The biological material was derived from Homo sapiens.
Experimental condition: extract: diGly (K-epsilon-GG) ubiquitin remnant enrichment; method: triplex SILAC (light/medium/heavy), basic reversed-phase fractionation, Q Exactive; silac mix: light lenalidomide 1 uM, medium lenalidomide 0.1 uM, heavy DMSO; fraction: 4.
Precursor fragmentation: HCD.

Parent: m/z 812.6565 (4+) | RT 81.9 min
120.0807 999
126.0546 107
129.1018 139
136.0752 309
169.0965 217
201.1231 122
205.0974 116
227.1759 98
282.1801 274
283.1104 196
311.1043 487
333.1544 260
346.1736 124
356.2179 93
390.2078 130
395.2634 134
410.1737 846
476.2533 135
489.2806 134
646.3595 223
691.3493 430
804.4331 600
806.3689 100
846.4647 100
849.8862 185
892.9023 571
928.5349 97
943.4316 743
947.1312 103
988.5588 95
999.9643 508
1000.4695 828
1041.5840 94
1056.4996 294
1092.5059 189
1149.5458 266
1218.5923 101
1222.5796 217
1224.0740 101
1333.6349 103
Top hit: M[+15.9949]YVPALIFGQLLTSSNYDDDEKKVTGGRN (0.90)
Molecular formula: C142H223N37O48S; Theoretical neutral mass: 3246.5867 Da; Mass error: +3.1 ppm; Intensity explained: 80%; Cleavages seen: 11 of 28; Taxon: Homo sapiens; Residues whose order the peaks leave open: M1-Y2, P4-L6, F8-Q10, S14-Y17, E21-N29
Fragment annotation: immonium F at 120.0807, b3 at 410.1737, y18^2+ M+1 at 1000.4695, y17^2+ at 943.4316, b7 at 804.4331, y16^2+ at 892.9023, y18^2+ at 999.9643, b2 at 311.1043, b6 at 691.3493, immonium Y at 136.0752, y19^2+ at 1056.4996, PAL internal at 282.1801, FGQ internal at 333.1544, PA internal at 169.0965, y22^2+ at 1222.5796, a2 at 283.1104, PALI internal at 395.2634, b3-CH4SO at 346.1736, VT internal at 201.1231, FG internal at 205.0974, y12 at 1333.6349, y11 at 1218.5923, LI internal at 227.1759, y9 at 988.5588